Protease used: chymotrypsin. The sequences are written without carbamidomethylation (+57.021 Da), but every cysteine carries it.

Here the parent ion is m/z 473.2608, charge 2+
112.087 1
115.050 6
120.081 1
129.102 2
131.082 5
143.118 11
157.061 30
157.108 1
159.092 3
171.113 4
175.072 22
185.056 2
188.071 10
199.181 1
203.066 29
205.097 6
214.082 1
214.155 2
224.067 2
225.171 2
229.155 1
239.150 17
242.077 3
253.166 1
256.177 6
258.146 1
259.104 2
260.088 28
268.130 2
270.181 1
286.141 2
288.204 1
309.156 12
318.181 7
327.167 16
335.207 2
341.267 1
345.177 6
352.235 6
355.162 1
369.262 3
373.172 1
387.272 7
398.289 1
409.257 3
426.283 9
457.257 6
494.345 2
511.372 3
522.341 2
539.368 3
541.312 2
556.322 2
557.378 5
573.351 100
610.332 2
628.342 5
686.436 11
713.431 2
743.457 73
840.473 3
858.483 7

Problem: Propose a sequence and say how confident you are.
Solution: SDGIVRLW (99%)

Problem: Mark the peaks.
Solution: y4 at 573.351, y6 at 743.457, b2 at 203.066, b3 at 260.088, a2 at 175.072, GI-CO internal at 143.118, y5 at 686.436, GIVR internal at 426.283, y7 at 858.483, y2 at 318.181, y1 at 205.097, VR internal at 256.177, y3-NH3 at 457.257, a4 at 345.177, b6 at 628.342, GI internal at 171.113, b3-H2O at 242.077, IVR internal at 369.262, imm. W at 159.092, y7-H2O at 840.473, b6-H2O at 610.332, y5-NH3²⁺ at 335.207, y4-NH3 at 556.322, DGI internal at 286.141, b2-H2O at 185.056, b4 at 373.172, imm. R-NH3 at 112.087, b4-H2O at 355.162, GIV internal at 270.181